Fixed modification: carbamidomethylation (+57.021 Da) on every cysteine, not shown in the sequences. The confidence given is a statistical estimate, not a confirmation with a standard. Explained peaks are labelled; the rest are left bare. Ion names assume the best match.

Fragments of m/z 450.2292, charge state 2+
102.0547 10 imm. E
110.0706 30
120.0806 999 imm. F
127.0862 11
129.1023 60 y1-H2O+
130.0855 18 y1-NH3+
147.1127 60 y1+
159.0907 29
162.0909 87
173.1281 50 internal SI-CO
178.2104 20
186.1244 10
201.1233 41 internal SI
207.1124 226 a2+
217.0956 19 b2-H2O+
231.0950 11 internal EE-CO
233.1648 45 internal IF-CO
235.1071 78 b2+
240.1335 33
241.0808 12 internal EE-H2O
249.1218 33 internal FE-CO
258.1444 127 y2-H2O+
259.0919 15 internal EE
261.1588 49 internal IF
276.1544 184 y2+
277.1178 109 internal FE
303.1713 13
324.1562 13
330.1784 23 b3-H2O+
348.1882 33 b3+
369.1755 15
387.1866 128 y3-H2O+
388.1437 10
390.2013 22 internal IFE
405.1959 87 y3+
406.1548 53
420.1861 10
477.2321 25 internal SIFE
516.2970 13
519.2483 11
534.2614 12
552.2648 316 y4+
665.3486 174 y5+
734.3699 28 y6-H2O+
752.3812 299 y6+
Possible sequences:
1. FSIFEEK | near certain
Mods: none
Error: +0.2 ppm
Explained intensity: 90%
Cleavages seen: 6 of 6
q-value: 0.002
Observed mass: 898.444 Da

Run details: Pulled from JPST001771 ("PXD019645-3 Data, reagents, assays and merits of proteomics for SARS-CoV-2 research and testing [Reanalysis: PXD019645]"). Experimental condition: material: cells. Enzymatic digestion was performed using trypsin. Which instrument? Orbitrap Fusion Lumos.